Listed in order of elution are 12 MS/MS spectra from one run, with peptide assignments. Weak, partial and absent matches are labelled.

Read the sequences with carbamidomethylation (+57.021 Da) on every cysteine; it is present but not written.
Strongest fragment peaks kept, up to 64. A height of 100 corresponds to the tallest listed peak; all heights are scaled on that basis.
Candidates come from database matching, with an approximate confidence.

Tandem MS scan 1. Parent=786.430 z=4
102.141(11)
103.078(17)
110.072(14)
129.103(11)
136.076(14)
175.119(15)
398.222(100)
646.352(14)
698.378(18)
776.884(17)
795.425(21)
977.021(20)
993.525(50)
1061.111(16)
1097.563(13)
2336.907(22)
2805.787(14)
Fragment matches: {"175.119": "y1 +R", "698.378": "y6", "795.425": "y7 +P", "398.222": "y7^2", "993.525": "y9 +PT", "977.021": "b17^2", "110.072": "imm(H)"}
Putative peptide: EIHKLQAENLQLRQPPGPVPTPPLPSER at M+1
How sure: unlikely
Not ruled out: EIHKLQAEN(+0.98)LQLRQPPGPVPTPPLPSER (unlikely)
Either deamidation, or the instrument picked a heavier isotope.

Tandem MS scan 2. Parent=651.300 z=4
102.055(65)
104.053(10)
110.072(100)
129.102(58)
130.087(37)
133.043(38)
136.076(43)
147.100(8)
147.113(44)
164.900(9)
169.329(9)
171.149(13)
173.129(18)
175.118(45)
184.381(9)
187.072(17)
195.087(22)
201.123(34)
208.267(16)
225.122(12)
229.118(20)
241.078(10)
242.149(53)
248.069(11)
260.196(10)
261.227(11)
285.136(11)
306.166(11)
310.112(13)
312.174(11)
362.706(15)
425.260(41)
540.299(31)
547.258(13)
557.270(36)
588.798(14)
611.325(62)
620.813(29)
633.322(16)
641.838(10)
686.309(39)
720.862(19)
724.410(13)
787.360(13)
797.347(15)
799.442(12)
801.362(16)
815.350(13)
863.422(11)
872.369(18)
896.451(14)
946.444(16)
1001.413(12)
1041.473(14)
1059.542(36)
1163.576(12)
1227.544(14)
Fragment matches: {"175.118": "y1 +R", "720.862": "y12^2", "557.270": "b5", "686.309": "b6 +E", "815.350": "b7 +E", "872.369": "b8 +G", "1001.413": "b9 +E", "799.442": "y7-64", "797.347": "b7-18", "787.360": "a7", "102.055": "imm(E)", "104.053": "imm(M)", "133.043": "imm(C(cam))", "136.076": "imm(Y)"}
Putative peptide: LRGDDEEGECSIDYVEM(+15.99)AVNKR at M+1
How sure: probable

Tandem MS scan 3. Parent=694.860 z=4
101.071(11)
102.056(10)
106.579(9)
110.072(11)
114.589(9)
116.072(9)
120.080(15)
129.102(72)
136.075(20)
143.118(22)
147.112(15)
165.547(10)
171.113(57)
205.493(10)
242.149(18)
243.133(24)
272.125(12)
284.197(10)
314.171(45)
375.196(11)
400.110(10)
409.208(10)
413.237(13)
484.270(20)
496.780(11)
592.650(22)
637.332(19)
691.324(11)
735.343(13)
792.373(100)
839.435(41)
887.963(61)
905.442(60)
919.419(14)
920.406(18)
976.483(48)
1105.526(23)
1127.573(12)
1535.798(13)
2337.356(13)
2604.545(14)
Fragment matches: {"147.112": "y1 +K", "375.196": "y3 +NN", "735.343": "y6 +SCL", "792.373": "y7 +G", "905.442": "y8 +L", "976.483": "y9 +A", "1105.526": "y10 +E", "171.113": "b2 +GL", "413.237": "b4 +EL", "129.102": "y1-18", "1127.573": "b11-18", "143.118": "a2", "242.149": "internal ALG", "243.133": "internal LE", "284.197": "internal AVL", "314.171": "internal LEA", "102.056": "imm(E)", "120.080": "imm(F)"}
Putative peptide: GLELIASENFASRAVLEALGSCLNNK
How sure: probable

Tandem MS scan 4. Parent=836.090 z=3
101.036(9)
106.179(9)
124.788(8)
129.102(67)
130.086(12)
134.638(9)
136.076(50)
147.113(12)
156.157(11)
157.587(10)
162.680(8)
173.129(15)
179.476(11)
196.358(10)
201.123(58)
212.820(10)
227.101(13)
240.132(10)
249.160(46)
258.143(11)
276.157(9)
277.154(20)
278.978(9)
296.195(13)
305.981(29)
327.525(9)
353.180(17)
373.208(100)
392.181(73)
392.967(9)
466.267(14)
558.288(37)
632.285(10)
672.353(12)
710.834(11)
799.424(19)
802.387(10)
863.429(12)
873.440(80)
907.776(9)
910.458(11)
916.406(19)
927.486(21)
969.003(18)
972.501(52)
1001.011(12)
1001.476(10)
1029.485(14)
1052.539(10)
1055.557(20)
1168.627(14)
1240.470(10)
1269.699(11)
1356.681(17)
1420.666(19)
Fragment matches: {"147.113": "y1 +K", "276.157": "y2 +E", "873.440": "y8", "972.501": "y9 +V", "1001.011": "y18^2", "277.154": "b2 +YL", "392.181": "b3 +D", "1420.666": "b12", "710.834": "b12^2", "129.102": "y1-18", "130.086": "y1-17", "258.143": "y2-18", "969.003": "y18-64^2", "249.160": "a2", "136.076": "imm(Y)"}
Putative peptide: YLDIPKM(+15.99)LDAEDIVGTARPDEK at M+1
How sure: likely
Not ruled out: YLDIP(+15.99)KMLDAEDIVGTARPDEK at M+1 (unlikely)
The fragments leave the site open.

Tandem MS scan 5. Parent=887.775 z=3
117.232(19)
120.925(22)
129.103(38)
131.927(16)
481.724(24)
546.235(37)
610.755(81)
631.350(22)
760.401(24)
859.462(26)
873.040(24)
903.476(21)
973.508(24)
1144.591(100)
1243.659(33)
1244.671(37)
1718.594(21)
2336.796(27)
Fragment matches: {"631.350": "y6", "859.462": "y8 +VE", "1144.591": "y11 +GDL", "1243.659": "y12 +V", "546.235": "b10^2", "610.755": "b11^2 +E", "1244.671": "y12 isotope"}
Putative peptide: N(+0.98)GEKM(+15.99)SINAEEVVVGDLVEVKGGDR
How sure: possible
Not ruled out: NGEKM(+15.99)SIN(+0.98)AEEVVVGDLVEVKGGDR (unlikely)
The fragments leave the site open.

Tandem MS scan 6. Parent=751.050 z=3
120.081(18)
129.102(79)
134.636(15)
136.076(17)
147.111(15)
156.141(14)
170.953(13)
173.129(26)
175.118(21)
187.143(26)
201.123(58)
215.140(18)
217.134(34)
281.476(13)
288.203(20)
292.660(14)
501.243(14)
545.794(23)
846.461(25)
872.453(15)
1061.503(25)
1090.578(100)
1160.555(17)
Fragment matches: {"147.111": "y1 +K", "846.461": "y8", "1090.578": "y10 +PF", "545.794": "y10^2", "201.123": "b2 +VT", "1061.503": "b10", "1160.555": "b11 +V", "129.102": "y1-18", "173.129": "a2", "187.143": "internal TI-28", "215.140": "internal TI", "120.081": "imm(F)"}
Putative peptide: VTISGEEKCGVPFTDLLDAAK at M+1
How sure: probable

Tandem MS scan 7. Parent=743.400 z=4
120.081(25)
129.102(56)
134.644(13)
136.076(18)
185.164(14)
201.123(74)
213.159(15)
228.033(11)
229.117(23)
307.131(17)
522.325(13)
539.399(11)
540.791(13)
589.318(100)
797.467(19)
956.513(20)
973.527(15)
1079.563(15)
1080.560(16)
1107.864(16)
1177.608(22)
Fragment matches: {"797.467": "y7", "1080.560": "y10 +PGE", "540.791": "y10^2", "1177.608": "y11 +P", "589.318": "y11^2", "973.527": "b8", "129.102": "y1-18", "956.513": "b8-17", "120.081": "imm(F)"}
Putative peptide: KETLIQLM(+15.99)PFFVDITPPGEPVNSRPK at M+1
How sure: possible

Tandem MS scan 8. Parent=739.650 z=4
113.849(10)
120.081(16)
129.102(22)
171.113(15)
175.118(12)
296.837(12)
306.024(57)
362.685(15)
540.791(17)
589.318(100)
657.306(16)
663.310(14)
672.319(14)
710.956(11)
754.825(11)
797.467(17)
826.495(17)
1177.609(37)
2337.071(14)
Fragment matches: {"797.467": "y7", "540.791": "y10^2 +PGE", "1177.609": "y11 +P", "589.318": "y11^2", "826.495": "b7", "129.102": "y1-18", "120.081": "imm(F)"}
Putative peptide: KETLIQLMPFFVDITPPGEPVNSRPK at M+2
How sure: possible

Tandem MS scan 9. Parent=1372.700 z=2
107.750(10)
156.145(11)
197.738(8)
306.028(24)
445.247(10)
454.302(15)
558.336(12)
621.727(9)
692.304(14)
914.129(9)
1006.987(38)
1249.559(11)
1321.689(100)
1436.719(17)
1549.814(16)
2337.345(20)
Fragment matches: {"445.247": "y5", "558.336": "y6 +L", "1321.689": "y13", "1436.719": "y14 +D", "1549.814": "y15 +I", "1006.987": "y20^2", "454.302": "b5"}
Putative peptide: VLAGLYNPGDGHIDPYSLTMALAAGAR at M+1
How sure: likely
Not ruled out: VLAGLYN(+0.98)PGDGHIDPYSLTMALAAGAR (unlikely)
Either deamidation, or the instrument picked a heavier isotope.

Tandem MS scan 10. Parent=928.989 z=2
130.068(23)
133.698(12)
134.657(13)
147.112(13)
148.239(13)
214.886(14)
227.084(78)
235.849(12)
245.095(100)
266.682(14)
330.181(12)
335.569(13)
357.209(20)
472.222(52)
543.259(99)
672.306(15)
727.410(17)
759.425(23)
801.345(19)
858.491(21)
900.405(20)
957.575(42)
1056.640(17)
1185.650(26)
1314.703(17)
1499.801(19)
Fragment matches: {"147.112": "y1 +K", "759.425": "y7", "858.491": "y8 +V", "957.575": "y9 +V", "1056.640": "y10 +V", "1185.650": "y11 +E", "1314.703": "y12 +E", "1499.801": "y14 +NA", "245.095": "b2 +(+26.02)-MS", "472.222": "b4 +IN", "543.259": "b5 +A", "672.306": "b6 +E", "801.345": "b7 +E", "900.405": "b8 +V", "357.209": "y3-18", "227.084": "b2-18", "130.068": "a1", "330.181": "a3"}
Putative peptide: (+26.02)-MSINAEEVVVGDLVEVK
How sure: probable

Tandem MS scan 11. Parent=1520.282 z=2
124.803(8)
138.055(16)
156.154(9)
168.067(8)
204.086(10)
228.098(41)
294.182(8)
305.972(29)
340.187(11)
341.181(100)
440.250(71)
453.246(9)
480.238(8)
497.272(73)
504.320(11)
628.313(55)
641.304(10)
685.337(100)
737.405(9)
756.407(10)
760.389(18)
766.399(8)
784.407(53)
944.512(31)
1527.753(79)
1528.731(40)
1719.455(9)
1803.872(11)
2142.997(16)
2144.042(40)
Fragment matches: {"760.389": "y7", "944.512": "y9 +AL", "1527.753": "y15", "1803.872": "y17 +YL", "228.098": "b2 +(+26.02)-SN", "341.181": "b3 +L", "440.250": "b4 +V", "497.272": "b5 +G", "628.313": "b6 +M", "685.337": "b7 +G", "784.407": "b8 +V", "480.238": "b5-17", "766.399": "b8-18", "756.407": "a8", "340.187": "internal PLE"}
Putative peptide: (+26.02)-SNLVGMGVIPLEYLPGENADALGLTGQER
How sure: possible

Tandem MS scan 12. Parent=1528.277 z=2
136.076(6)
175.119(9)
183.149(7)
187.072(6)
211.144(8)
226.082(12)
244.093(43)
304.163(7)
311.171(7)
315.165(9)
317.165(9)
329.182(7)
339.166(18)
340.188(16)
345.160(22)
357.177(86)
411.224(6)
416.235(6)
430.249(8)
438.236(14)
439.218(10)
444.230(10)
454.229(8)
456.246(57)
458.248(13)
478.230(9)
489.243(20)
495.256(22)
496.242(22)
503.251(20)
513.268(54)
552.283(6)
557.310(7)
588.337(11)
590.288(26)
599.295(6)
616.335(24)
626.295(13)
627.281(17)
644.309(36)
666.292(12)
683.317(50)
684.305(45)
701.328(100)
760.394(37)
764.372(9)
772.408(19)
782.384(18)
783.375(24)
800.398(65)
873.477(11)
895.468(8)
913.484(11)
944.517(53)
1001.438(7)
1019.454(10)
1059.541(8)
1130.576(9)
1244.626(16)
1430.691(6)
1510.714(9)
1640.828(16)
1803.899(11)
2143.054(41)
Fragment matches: {"175.119": "y1 +R", "304.163": "y2 +E", "489.243": "y4 +GQ", "590.288": "y5 +T", "760.394": "y7 +GL", "873.477": "y8 +L", "944.517": "y9 +A", "1059.541": "y10 +D", "1130.576": "y11 +A", "1244.626": "y12 +N", "1430.691": "y14 +GE", "764.372": "y15^2 +P", "1640.828": "y16 +L", "1803.899": "y17 +Y", "2143.054": "y20 +PLE", "244.093": "b2 +(+42.01)-SN", "357.177": "b3 +L", "456.246": "b4 +V", "513.268": "b5 +G", "644.309": "b6 +M", "701.328": "b7 +G", "800.398": "b8 +V", "913.484": "b9 +I", "1510.714": "y15-17", "226.082": "b2-18", "339.166": "b3-18", "438.236": "b4-18", "439.218": "b4-17", "495.256": "b5-18", "496.242": "b5-17", "626.295": "b6-18", "627.281": "b6-17", "683.317": "b7-18", "684.305": "b7-17", "782.384": "b8-18", "783.375": "b8-17", "895.468": "b9-18", "329.182": "a3", "183.149": "internal IP-28", "187.072": "internal GE", "211.144": "internal IP", "340.188": "internal PLE", "345.160": "internal VGMG", "503.251": "internal PLEY", "616.335": "internal PLEYL", "136.076": "imm(Y)"}
Putative peptide: (+42.01)-SNLVGMGVIPLEYLPGENADALGLTGQER
How sure: probable

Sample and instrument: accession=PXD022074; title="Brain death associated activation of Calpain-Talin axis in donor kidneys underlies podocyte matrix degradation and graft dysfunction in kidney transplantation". Source organism: Homo sapiens. Conditions of this sample: run type: fraction series; material: kidney cortex biopsy, pooled; fraction: gel slice 08. Protease: trypsin. MS instrument: Q Exactive HF.